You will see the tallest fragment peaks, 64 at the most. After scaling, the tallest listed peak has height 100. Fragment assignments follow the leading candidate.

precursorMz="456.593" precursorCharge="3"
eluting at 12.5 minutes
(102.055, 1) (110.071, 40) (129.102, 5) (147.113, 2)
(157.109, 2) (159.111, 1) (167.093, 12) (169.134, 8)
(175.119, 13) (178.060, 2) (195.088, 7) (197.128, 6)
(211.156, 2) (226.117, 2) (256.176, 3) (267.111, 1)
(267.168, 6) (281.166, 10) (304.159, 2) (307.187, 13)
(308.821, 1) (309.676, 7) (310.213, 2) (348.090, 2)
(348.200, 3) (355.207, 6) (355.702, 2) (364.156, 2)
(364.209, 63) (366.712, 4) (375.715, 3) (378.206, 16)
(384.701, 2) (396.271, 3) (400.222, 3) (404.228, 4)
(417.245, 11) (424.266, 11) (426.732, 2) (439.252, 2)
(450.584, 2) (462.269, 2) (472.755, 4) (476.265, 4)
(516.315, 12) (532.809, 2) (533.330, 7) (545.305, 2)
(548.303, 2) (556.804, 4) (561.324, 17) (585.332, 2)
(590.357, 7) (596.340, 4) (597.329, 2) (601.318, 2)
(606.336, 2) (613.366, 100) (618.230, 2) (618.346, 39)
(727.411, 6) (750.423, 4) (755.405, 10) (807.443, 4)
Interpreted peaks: 102.055 [immonium E], 110.071 [immonium H], 157.109 [y1-H2O], 167.093 [int HG-CO], 169.134 [int VP-CO], 175.119 [y1], 195.088 [int HG], 197.128 [int VP], 256.176 [b2], 281.166 [b5^2+], 304.159 [y2], 307.187 [y5^2+], 309.676 [b6^2+], 310.213 [int PVI], 366.712 [y6-H2O^2+], 375.715 [y6^2+], 378.206 [b7^2+], 396.271 [a4], 400.222 [y3-NH3], 404.228 [y7^2+], 417.245 [y3], 424.266 [b4], 426.732 [b8^2+], 439.252 [int PVIE], 472.755 [y8^2+], 476.265 [b9^2+], 516.315 [y4], 532.809 [b10^2+], 533.330 [a5], 556.804 [y10^2+], 561.324 [b5], 596.340 [y5-NH3], 597.329 [b11^2+], 601.318 [b6-NH3], 606.336 [y11^2+], 613.366 [y5], 618.346 [b6], 727.411 [a7], 750.423 [y6], 755.405 [b7], 807.443 [y7]
First choice: RVPAHGHPVIER
Assignment confidence: 0.99
Molecular formula: C60H98N22O15
Calculated mass: 1366.7582 Da
Matched intensity: 77%

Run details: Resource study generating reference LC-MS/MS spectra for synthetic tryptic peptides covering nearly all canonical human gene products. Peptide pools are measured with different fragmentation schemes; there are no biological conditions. The sample: run type: standard. Fragmented by HCD. No biological sample was used; the peptides were synthesised.